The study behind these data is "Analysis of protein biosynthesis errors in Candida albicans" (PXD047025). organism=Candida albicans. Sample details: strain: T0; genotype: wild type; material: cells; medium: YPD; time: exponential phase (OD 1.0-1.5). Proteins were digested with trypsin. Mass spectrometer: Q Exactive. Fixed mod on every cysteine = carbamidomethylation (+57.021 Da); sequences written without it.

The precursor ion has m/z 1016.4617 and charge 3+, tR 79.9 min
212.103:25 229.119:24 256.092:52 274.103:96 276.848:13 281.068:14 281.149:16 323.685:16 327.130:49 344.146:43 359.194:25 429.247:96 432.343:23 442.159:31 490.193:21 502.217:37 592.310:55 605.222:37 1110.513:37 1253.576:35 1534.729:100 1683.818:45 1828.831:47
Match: ASDLDPNDYDIFFGSAGHGTLFDYPNAK (prob. 90%)
Modifications: none
Monoisotopic mass: 3046.3621 Da
Intensity explained: 75%
Bonds covered: 6 of 27
Source protein: Glyoxalase 3 (GLX3, Q5AF03)
Neutral mass: 3046.363 Da
Fragment assignments: 1534.729 y15, 429.247 y4, 274.103 b3, 592.310 y5, 256.092 b3-H2O, 327.130 DPN internal, 344.146 DLD internal, 605.222 PNDYD internal, 502.217 b5, 1110.513 y20^2, 442.159 DPND internal, 212.103 PN internal, 229.119 DL internal, 490.193 PNDY internal